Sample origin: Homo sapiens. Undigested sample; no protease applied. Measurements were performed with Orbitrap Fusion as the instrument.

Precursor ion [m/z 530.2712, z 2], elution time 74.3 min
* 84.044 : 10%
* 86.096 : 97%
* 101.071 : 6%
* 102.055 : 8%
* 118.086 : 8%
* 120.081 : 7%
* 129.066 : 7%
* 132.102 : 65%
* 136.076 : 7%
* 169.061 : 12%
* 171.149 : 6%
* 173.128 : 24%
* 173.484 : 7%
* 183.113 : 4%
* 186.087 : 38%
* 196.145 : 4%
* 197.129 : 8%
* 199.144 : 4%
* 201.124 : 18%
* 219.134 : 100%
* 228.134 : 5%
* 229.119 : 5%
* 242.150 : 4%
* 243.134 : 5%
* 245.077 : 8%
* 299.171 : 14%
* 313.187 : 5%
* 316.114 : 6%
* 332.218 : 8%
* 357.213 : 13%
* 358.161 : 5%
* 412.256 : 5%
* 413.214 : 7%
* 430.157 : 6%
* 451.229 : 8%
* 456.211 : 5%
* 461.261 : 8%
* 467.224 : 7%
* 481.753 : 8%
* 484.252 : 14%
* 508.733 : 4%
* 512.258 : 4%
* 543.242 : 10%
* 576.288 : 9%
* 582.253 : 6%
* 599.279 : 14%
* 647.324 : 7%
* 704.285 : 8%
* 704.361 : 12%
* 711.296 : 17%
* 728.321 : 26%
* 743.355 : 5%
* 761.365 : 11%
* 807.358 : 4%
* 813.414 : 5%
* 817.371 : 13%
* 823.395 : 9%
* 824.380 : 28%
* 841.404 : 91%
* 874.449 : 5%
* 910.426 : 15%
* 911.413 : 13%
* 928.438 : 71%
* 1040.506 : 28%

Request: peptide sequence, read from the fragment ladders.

The 2+ precursor ion, m/z 530.2712, has neutral mass 1058.528 Da.

y series (read from the C-terminus; start 19.018, water plus a proton):
y1 132.102: +113.084 = L/I
y2 219.134: +87.032 = S
y3 332.218: +113.084 = L/I
y4 461.261: +129.043 = E
y5 576.288: +115.027 = D
y6 647.324: +71.036 = A
y7 761.365: +114.041 = N
y8 874.449: +113.084 = L/I
Going from the last y ion to the whole peptide (MH+): 185.09 = a gap that fits A + N, or G + Q (order open)

b ions: N-terminus first, starting mass one proton (1.007):
b2 186.087: +185.080 = a gap that fits A + N, or G + Q (order open)
b3 299.171: +113.084 = L/I
b4 413.214: +114.043 = N
b5 484.252: +71.038 = A
b6 599.279: +115.027 = D
b7 728.321: +129.042 = E
b8 841.404: +113.083 = L/I
b9 928.438: +87.034 = S
From the last b ion up to MH+ less water: 113.09 = L/I

What the steps support is <gap 185.080>LNADELSL; they leave the rest open. L = Leu or Ile.

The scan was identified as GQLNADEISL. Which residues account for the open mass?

GQ weighs 185.080, for the gap of 185.080.
Its calculated mass is 1058.524 Da, and the precursor gives 1058.528.

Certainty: very strong, 99%
Matched peaks:
132.102: y1
219.134: y2
332.218: y3
461.261: y4
576.288: y5
647.324: y6
761.365: y7
874.449: y8
186.087: b2
299.171: b3
413.214: b4
484.252: b5
599.279: b6
728.321: b7
841.404: b8
928.438: b9
201.124: y2-H2O
743.355: y7-H2O
169.061: b2-NH3
467.224: b5-NH3
582.253: b6-NH3
711.296: b7-NH3
823.395: b8-H2O
824.380: b8-NH3
910.426: b9-H2O
911.413: b9-NH3
813.414: a8
228.134: int. LN
242.150: int. QL
243.134: int. EI
245.077: int. DE
316.114: int. ADE
358.161: int. DEI
430.157: int. NADE
84.044: E-H2O immonium
86.096: L/I immonium
101.071: Q immonium
102.055: E immonium
Probably co-isolated: VVNVYEPQL [z=2] - b2 199.144, b3 313.187, y3 357.213, b4 412.256, b6 704.361